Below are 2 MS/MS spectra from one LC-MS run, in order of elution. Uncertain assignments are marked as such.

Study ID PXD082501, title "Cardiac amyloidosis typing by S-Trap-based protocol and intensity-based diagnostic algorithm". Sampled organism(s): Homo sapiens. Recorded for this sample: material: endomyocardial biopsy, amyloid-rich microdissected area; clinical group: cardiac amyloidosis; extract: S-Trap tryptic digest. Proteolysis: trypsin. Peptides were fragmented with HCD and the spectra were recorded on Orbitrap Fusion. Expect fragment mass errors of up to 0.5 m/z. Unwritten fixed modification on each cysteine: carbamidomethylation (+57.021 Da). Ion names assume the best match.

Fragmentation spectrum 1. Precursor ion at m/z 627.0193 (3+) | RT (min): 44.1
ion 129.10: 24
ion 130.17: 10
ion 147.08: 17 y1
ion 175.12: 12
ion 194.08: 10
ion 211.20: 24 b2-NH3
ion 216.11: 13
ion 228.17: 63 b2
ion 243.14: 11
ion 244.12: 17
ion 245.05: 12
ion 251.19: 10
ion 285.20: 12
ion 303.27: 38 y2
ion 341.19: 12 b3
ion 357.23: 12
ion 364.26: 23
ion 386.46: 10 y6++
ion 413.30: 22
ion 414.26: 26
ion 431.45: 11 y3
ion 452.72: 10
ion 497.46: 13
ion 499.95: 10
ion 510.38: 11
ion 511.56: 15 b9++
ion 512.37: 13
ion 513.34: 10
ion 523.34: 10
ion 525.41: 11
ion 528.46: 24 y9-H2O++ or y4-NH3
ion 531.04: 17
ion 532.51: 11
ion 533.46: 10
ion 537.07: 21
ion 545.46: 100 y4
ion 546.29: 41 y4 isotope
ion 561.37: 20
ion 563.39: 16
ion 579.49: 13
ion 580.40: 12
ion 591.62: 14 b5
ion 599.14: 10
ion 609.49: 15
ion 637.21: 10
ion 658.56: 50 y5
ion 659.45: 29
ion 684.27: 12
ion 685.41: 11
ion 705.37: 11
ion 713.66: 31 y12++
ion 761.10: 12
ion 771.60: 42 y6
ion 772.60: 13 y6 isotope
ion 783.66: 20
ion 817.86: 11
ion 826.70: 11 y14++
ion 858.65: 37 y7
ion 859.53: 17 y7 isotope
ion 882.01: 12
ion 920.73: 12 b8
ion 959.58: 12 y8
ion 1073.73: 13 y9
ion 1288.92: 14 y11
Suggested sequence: VQLLHSQNTSLINQK(+27.99)K (90%)
Mods: formylation on K15
Mass error: +2.0 ppm
Matched intensity: 52%
Order not shown by the fragments: V1-Q2, S6-Q7

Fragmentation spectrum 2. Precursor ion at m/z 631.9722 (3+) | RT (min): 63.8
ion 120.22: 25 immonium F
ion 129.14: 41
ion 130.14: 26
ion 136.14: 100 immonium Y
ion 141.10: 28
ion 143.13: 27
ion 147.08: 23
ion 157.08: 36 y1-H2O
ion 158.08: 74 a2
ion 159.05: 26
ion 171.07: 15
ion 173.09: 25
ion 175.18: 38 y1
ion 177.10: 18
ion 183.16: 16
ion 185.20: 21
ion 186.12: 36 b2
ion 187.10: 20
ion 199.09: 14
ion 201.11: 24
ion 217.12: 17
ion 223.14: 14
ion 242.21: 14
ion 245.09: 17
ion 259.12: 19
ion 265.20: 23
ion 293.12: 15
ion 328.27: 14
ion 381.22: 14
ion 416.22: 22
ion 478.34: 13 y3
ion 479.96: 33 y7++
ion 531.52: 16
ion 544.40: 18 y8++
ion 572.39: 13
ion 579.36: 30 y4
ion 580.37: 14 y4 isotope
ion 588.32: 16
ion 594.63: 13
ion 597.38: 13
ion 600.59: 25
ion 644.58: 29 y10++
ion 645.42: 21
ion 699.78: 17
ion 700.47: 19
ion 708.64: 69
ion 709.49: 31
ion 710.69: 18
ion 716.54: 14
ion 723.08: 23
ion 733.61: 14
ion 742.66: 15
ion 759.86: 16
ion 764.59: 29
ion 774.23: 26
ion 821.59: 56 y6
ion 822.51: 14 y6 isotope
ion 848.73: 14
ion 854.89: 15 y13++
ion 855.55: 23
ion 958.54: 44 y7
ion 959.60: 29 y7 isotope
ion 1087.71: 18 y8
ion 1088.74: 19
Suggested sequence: NAYEESLEHLETFK(+27.99)R (70%); else NAYEESLEHLET(+27.99)FKR (10%)